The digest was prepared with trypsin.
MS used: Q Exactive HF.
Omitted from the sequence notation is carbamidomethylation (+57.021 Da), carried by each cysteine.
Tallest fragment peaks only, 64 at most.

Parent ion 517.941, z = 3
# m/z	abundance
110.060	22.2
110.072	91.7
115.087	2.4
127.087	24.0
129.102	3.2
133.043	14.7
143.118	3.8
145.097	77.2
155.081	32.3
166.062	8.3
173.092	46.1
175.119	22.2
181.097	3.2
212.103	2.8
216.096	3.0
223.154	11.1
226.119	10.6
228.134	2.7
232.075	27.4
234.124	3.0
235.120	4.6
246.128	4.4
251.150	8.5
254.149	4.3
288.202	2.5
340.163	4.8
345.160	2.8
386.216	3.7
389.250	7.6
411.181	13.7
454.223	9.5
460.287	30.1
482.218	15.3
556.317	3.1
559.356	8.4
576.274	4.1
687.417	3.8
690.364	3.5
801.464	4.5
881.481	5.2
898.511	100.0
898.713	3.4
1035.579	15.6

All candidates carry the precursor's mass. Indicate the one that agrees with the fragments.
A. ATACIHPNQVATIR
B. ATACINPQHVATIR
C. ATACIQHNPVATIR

ATACIHPNQVATIR, candidate A. How many b and y ions does each candidate match? 11 for A, 8 for B and 8 for C.

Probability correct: 0.99
Labelled peaks: 175.119 [y1], 288.202 [y2], 389.250 [y3], 460.287 [y4], 559.356 [y5], 687.417 [y6], 801.464 [y7], 898.511 [y8], 1035.579 [y9], 690.364 [y12++], 173.092 [b2], 881.481 [y8-NH3], 155.081 [b2-H2O], 226.119 [b3-H2O], 145.097 [a2], 212.103 [internal-PN], 223.154 [internal-IH-CO], 228.134 [internal-QV], 232.075 [internal-AC], 235.120 [internal-HP], 251.150 [internal-IH], 340.163 [internal-PNQ], 345.160 [internal-ACI], 411.181 [internal-CIH], 482.218 [internal-ACIH], 110.072 [immonium H], 133.043 [immonium C(cam)]